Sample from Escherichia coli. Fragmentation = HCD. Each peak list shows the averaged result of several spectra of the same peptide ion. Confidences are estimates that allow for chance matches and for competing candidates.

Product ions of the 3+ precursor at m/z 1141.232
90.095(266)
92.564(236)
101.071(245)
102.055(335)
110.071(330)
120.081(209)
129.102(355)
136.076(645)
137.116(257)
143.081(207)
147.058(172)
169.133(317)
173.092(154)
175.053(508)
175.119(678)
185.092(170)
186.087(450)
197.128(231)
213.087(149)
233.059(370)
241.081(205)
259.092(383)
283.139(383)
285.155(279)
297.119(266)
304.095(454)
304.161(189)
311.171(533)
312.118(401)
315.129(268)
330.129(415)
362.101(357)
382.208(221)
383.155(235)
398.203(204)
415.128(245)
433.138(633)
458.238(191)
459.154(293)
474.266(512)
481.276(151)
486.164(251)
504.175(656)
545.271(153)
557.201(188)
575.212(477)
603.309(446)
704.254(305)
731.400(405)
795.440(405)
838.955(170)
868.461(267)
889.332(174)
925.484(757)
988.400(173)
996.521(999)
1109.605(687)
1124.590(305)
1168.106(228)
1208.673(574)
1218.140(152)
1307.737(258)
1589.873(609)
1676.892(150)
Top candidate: ACEEAAEGQVVSPVNFNSPGQVVIAGHKEAVER
Match probability: 0.99
Close rivals: none close
PTMs: none; Elemental formula: C146H233N43O50S; Share of listed intensity explained: 87%; Bonds covered: 23 of 32; From protein: Malonyl CoA-acyl carrier protein transacylase (fabD, P0AAI9); Residues whose order the peaks leave open: A1-C2, G8-Q9, P13-N17, P19-Q21, A30-V31
Explained peaks:
90.095(266) "?"
92.564(236) "?"
101.071(245) "imm Q"
102.055(335) "imm E"
110.071(330) "imm H"
120.081(209) "imm F"
129.102(355) "?"
136.076(645) "?"
137.116(257) "?"
143.081(207) "int(AA)"
147.058(172) "a_2"
169.133(317) "int(PV-CO)"
173.092(154) "?"
175.053(508) "b_2"
175.119(678) "y_1"
185.092(170) "int(SP)"
186.087(450) "int(GQ)"
197.128(231) "int(PV)"
213.087(149) "?"
233.059(370) "int(CE)"
241.081(205) "int(EE-H2O)"
259.092(383) "int(EE)"
283.139(383) "int(PGQ)"
285.155(279) "int(GQV)"
297.119(266) "int(EGQ-H2O)"
304.095(454) "b_3"
304.161(189) "y_2"
311.171(533) "int(PVN)"
312.118(401) "int(EEA-H2O)"
315.129(268) "int(EGQ)"
330.129(415) "int(EEA)"
362.101(357) "int(CEE)"
382.208(221) "int(PGQV)"
383.155(235) "?"
398.203(204) "int(SPVN)"
415.128(245) "b_4-H2O"
433.138(633) "b_4"
458.238(191) "int(PVNF)"
459.154(293) "?"
474.266(512) "y_4"
481.276(151) "int(PGQVV)"
486.164(251) "b_5-H2O"
504.175(656) "b_5"
545.271(153) "?"
557.201(188) "b_6-H2O"
575.212(477) "b_6"
603.309(446) "y_5"
704.254(305) "b_7"
731.400(405) "y_6"
795.440(405) "y_15²⁺"
838.955(170) "y_16²⁺"
868.461(267) "y_7"
889.332(174) "b_9"
925.484(757) "y_8"
988.400(173) "b_10"
996.521(999) "y_9"
1109.605(687) "y_10"
1124.590(305) "y_21²⁺"
1168.106(228) "y_22²⁺"
1208.673(574) "y_11"
1218.140(152) "?"
1307.737(258) "y_12"
1589.873(609) "y_15"
1676.892(150) "y_16"